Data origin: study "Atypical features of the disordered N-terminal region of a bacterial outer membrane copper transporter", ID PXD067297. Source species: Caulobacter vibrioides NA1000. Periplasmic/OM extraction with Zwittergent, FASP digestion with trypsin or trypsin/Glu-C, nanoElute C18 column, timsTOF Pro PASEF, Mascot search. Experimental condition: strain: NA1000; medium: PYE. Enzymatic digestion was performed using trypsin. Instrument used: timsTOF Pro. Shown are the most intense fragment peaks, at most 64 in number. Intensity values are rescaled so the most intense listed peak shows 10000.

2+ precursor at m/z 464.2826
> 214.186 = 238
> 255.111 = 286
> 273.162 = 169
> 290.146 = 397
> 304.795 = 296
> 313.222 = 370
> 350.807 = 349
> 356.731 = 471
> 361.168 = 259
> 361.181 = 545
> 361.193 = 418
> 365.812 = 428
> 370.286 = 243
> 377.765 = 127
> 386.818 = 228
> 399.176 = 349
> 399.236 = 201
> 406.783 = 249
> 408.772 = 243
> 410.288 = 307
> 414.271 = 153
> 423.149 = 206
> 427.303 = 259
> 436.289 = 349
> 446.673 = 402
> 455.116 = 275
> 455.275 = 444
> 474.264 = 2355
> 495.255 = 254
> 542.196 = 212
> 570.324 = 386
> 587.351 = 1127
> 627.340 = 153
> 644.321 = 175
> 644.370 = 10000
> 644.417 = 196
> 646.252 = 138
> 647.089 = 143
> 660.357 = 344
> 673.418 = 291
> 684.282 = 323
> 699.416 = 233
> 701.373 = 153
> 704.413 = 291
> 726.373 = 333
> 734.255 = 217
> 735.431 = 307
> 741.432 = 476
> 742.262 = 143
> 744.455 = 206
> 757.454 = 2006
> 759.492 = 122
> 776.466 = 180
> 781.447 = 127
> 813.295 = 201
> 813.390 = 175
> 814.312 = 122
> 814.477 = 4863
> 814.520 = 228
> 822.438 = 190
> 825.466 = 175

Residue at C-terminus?
Arginine [R].

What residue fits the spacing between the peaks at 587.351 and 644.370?
Between the peaks lies a gap of 57.019, matching glycine (G), for which the residue mass is 57.021.

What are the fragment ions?
290.146 [y2 +DR], 361.181 [y3 +A], 474.264 [y4 +L], 587.351 [y5 +L], 644.370 [y6 +G], 757.454 [y7 +I], 814.477 [y8 +G], 570.324 [y5-NH3], 627.340 [y6-NH3], 436.289 [b5-H2O], 735.431 [b8-H2O], 455.275 [precursor-H2O++]

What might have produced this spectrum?
LGIGLLADR
Conf.: 0.99
Also possible: none

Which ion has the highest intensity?
m/z: 644.370 | Ion: y6 | Description: the last 6 residues (GLLADR), charge 1+

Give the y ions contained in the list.
y2, y3, y4, y5, y6, y7 and y8.